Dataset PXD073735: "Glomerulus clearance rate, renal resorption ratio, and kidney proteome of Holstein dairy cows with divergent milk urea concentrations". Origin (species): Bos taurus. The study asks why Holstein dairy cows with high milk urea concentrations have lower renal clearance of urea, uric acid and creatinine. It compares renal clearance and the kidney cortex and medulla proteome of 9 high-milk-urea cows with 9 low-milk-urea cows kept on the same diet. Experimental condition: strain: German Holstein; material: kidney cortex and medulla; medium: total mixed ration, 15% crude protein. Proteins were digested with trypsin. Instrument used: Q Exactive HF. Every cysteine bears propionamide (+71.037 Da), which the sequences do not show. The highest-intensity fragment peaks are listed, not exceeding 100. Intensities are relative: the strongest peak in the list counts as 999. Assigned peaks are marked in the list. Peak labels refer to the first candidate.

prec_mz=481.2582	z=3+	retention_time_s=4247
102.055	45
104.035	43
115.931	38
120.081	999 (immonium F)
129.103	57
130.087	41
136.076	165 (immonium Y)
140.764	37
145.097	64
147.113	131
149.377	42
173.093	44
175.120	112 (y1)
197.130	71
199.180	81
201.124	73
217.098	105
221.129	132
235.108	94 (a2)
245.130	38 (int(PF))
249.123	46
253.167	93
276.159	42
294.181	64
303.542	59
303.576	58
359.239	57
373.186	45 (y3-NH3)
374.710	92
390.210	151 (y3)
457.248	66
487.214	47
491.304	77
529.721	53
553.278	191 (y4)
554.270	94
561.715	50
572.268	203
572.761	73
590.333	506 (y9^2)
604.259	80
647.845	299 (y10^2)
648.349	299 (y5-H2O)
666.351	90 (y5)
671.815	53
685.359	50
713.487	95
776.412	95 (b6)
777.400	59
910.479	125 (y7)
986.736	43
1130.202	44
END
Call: FDLRPFLYNTR [very strong]
Formula: C68H100N18O17 | Theoretical neutral mass: 1440.7514 Da | Precursor error: +1.0 ppm | Bond coverage: 7 of 10 | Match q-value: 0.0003 | Source protein: Glutamine-dependent NAD(+) synthetase (NADSYN1, Q3ZBF0) | Species: Bos taurus | Precursor neutral mass: 1440.753 Da